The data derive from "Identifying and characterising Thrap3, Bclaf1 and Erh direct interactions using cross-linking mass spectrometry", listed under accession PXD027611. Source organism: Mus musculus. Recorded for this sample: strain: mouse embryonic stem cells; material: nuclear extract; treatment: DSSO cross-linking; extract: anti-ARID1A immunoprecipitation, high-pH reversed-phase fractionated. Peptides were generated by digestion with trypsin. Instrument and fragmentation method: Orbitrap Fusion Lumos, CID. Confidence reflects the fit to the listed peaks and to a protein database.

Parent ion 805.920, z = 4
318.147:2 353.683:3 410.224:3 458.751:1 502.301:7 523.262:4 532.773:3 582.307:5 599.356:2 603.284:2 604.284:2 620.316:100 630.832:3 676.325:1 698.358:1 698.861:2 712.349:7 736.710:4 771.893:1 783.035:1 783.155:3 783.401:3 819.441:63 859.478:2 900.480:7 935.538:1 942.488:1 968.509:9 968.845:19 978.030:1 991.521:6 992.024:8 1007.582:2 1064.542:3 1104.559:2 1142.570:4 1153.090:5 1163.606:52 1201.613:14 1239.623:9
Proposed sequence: M[+15.9949]GLPPPPIPPPPPLSSSFGVPPPPPGIHYQH (high)
Molecular formula: C154H226N36O38S
Calculated mass: 3219.6579 Da
Intensity explained: 67%
Bond coverage: 9 of 30
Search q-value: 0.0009
Source protein: Cleavage and polyadenylation specificity factor subunit 7 (Cpsf7, Q8BTV2)
Location: 235-265
Protein's organism: Mus musculus
Residues whose order the peaks leave open: M1-L3, P4-I8, P11-S17, G19-V20, P23-H31
Assignments:
318.147 b3
502.301 int. PPPPI
523.262 y9^2
599.356 int. PPPPIP
620.316 y11^2
698.358 y13^2
698.861 y13^2+i
736.710 y21^3
771.893 y14^2
819.441 b8
968.509 y28^3
968.845 y28^3+i
1104.559 y21^2
1142.570 y10
1153.090 y22^2
1201.613 y23^2
1239.623 y11